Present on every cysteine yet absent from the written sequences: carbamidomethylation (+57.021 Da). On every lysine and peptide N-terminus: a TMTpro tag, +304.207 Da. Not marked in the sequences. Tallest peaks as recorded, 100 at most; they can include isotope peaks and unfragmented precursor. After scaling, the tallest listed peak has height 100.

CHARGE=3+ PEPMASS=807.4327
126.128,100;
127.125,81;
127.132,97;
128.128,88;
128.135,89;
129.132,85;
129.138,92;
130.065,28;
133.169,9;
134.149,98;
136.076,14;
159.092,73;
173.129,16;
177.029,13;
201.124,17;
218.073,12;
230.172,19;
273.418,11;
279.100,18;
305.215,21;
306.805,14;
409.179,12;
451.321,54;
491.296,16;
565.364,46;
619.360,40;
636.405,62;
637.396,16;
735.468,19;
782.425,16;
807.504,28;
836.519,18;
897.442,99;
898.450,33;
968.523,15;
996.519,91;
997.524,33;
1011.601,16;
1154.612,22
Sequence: WQYDVWSTDVTVANK
ID confidence: 99%
Could also be: n/a
Mods: only the fixed ones; Chemical formula: C99[13C]14H168N22[15N]4O32; Mass error: +3.9 ppm; Cleavages seen: 10 of 14; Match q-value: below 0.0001; Species: Mus musculus; Order not shown by the fragments: W6-V10
Fragment annotation: 126.128 tag reporter; 897.442 b4; 134.149 tag reporter; 127.132 tag reporter; 129.138 tag reporter; 996.519 b5; 128.135 tag reporter; 128.128 tag reporter; 129.132 tag reporter; 127.125 tag reporter; 159.092 imm. W; 636.405 y3; 451.321 y1; 565.364 y2; 619.360 b2; 997.524 b5 13C; 898.450 b4 13C; 305.215 tag ion; 735.468 y4; 836.519 y5; 279.100 internal-YD; 201.124 internal-VT; 173.129 internal-VT-CO; 782.425 b3; 491.296 b1; 968.523 a5; 136.076 imm. Y

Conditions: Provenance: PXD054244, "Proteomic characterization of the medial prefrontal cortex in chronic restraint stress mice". Taxon: Mus musculus. Chronic restraint stress was used to model depression in mice, and proteins of the medial prefrontal cortex were compared between stressed and control mice by TMT-labelled quantitative proteomics. Differential proteins were analysed for functional enrichment, pointing to synaptic function, autophagy and Wnt2b/beta-catenin signalling. The sample: material: medial prefrontal cortex. Proteins were digested with trypsin. Recorded on Orbitrap Fusion Lumos.